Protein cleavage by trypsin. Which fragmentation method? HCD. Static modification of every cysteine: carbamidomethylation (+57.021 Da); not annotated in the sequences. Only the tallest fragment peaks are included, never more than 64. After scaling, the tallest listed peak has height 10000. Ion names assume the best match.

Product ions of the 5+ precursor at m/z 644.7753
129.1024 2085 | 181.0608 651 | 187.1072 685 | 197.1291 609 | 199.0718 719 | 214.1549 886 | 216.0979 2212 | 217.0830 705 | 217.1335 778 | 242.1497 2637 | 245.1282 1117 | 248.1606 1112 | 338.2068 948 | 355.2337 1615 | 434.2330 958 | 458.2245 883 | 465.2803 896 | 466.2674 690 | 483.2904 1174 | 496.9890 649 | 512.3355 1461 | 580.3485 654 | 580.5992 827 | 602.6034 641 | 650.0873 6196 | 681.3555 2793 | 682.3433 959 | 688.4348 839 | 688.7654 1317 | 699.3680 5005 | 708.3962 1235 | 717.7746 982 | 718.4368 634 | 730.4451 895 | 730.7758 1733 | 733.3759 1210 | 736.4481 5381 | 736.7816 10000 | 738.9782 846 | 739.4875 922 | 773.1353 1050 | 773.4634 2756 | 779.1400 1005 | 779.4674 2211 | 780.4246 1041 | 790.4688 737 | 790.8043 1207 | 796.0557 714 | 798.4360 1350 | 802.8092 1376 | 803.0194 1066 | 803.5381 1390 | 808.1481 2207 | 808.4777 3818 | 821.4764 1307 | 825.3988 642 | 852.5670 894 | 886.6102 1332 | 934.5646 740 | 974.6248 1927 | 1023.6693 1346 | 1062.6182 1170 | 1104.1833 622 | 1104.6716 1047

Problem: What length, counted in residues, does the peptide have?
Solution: 29 residues in total.

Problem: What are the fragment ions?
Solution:
mz,ion
248.1606,y2 +TK
886.6102,y8
1023.6693,y9 +H
512.3355,y9(2+)
738.9782,y13(2+)
852.5670,y15(2+) +VK
974.6248,y17(2+) +PF
650.0873,y17(3+)
688.4348,y18(3+) +D
736.4481,y20(3+) +GS
779.1400,y21(3+) +Q
808.1481,y22(3+) +S
242.1497,b2 +QL
355.2337,b3 +L
483.2904,b4 +Q
699.3680,b6 +TD
798.4360,b7 +V
129.1024,y1-18
338.2068,b3-17
465.2803,b4-18
466.2674,b4-17
681.3555,b6-18
682.3433,b6-17
780.4246,b7-18
214.1549,a2
187.1072,internal VS
199.0718,internal TD-18
216.0979,internal SQ
217.0830,internal TD
217.1335,internal PF-28
245.1282,internal PF
458.2245,internal LQTD
688.7654,y18(3+) iso1
736.7816,y20(3+) iso1
779.4674,y21(3+) iso1
808.4777,y22(3+) iso1

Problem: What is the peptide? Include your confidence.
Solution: QLLQTDVSQGSDPFVKIQLVHGLKLVKTK, probability 0.99